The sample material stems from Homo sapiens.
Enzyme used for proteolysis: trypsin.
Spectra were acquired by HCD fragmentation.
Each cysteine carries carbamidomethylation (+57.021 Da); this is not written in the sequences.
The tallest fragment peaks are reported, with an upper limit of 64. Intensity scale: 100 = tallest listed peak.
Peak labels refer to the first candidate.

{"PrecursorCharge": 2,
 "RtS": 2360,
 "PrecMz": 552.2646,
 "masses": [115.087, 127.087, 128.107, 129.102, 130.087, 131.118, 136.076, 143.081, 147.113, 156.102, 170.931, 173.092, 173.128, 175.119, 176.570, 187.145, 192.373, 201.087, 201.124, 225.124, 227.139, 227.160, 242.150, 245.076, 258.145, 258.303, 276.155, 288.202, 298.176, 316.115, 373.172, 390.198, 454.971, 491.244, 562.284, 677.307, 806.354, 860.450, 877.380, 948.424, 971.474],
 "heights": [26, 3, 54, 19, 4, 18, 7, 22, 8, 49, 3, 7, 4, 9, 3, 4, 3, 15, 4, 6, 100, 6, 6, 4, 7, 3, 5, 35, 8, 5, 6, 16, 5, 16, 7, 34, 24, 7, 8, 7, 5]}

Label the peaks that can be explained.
[(147.113, "y1 +K"), (276.155, "y2 +E"), (390.198, "y3 +N"), (491.244, "y4 +T"), (562.284, "y5 +A"), (677.307, "y6 +D"), (806.354, "y7 +E"), (877.380, "y8 +A"), (948.424, "y9 +A"), (156.102, "b1 +(ac)-L"), (227.139, "b2 +A"), (298.176, "b3 +A"), (129.102, "y1-H2O"), (130.087, "y1-NH3"), (258.145, "y2-H2O"), (373.172, "y3-NH3"), (128.107, "a1"), (115.087, "int(AA-CO)"), (143.081, "int(AA)"), (173.092, "int(AT)"), (201.087, "int(AE)"), (245.076, "int(ED)"), (316.115, "int(AED)")]

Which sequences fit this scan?
(ac)-LAAEDATNEK
Conf.: 0.99

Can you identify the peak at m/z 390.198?
It is y3 at m/z 390.198: the last 3 residues (NEK), charge 1+.

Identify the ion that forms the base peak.
What appears at m/z 227.139 is b2, namely the first 2 residues (LA), charge 1+.